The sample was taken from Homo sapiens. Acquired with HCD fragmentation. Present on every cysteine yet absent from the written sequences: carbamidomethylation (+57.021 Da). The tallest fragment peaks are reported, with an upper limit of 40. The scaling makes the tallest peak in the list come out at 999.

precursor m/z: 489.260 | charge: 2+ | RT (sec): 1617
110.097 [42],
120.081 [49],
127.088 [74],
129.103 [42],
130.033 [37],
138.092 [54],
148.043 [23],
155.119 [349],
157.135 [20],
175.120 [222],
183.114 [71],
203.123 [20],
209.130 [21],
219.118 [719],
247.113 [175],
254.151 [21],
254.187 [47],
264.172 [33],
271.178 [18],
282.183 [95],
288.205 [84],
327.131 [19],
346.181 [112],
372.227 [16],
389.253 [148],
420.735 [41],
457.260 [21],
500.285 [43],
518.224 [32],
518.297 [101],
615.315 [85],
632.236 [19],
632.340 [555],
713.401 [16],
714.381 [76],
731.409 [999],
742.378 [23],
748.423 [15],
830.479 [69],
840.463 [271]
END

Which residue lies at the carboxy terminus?
That is arginine (R).

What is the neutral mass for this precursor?
A neutral mass of 976.505 Da follows from (m/z − 1.00728) × 2.

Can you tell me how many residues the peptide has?
Peptide length = 8 residues.

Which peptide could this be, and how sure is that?
M(+15.99)VVNETLR
Confidence in the match: 0.99

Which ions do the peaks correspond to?
- 175.120: y1
- 183.114: b2-CH4SO
- 219.118: a2
- 247.113: b2
- 271.178: y2-NH3
- 282.183: b3-CH4SO
- 288.205: y2
- 346.181: b3
- 372.227: y3-NH3
- 389.253: y3
- 457.260: prec-CH4SO++
- 500.285: y4-H2O
- 518.297: y4
- 615.315: y5-NH3
- 632.340: y5
- 713.401: y6-H2O
- 714.381: y6-NH3
- 731.409: y6
- 830.479: y7

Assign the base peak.
Peak m/z 731.409 -> y6: the last 6 residues (VNETLR), charge 1+.

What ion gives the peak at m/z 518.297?
The ion at m/z 518.297 is y4, corresponding to the last 4 residues (ETLR), charge 1+.

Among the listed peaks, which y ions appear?
y1, y2, y3, y4, y5, y6 and y7.